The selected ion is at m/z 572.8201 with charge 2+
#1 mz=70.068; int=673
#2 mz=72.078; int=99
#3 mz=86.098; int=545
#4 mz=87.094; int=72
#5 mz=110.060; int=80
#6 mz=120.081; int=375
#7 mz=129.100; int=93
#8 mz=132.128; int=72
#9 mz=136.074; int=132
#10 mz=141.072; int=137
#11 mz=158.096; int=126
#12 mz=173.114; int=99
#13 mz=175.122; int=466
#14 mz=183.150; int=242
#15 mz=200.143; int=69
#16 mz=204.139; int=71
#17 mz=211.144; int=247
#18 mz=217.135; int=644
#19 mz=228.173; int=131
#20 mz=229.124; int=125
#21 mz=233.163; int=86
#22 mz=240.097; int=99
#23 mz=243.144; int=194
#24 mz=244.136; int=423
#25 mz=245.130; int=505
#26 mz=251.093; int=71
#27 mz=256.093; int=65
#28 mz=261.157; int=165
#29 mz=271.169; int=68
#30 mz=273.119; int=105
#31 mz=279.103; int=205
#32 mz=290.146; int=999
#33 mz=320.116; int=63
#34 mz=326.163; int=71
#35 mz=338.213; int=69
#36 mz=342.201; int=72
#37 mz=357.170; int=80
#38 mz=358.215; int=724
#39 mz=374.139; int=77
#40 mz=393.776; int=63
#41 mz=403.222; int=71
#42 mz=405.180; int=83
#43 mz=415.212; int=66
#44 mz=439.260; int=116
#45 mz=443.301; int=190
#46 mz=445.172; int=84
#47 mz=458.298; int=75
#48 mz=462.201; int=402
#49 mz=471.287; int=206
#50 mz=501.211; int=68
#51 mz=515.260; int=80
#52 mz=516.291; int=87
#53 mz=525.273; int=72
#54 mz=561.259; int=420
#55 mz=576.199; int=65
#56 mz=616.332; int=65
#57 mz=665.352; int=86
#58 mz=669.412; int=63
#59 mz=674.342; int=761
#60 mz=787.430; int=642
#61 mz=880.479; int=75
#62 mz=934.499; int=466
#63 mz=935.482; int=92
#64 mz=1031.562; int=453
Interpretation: LPFIIVGDDR
Est. probability: 0.99
Other possibilities: none
Mass error: -2.8 ppm
Intensity explained: 73%
Precursor neutral mass: 1143.626 Da
Stretches of unproven order: none
Fragment matches: imm P (70.07) | imm V (72.08) | imm L/I (86.10) | imm F (120.08) | y1-NH3+ (158.10) | y1+ (175.12) | a2+ (183.15) | b2+ (211.14) | internal PF-CO (217.14) | internal FI-CO (233.16) | internal PF (245.13) | internal FI (261.16) | y2-NH3+ (273.12) | y2+ (290.15) | b3+ (358.22) | y3+ (405.18) | a4+ (443.30) | y4-NH3+ (445.17) | y4+ (462.20) | b4+ (471.29) | y9++ (516.29) | y5+ (561.26) | y6+ (674.34) | y7+ (787.43) | y8+ (934.50) | y9+ (1031.56)

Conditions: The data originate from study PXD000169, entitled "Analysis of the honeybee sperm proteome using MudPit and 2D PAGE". The biological source of the sample is Apis mellifera. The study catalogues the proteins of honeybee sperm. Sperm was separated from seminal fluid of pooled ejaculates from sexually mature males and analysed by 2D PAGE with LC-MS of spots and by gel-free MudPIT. Sample conditions: material: sperm; time: adult male, 2-3 weeks after emergence; method: MudPIT, strong cation exchange then C18, Agilent QTOF. Proteins were subjected to digestion with trypsin.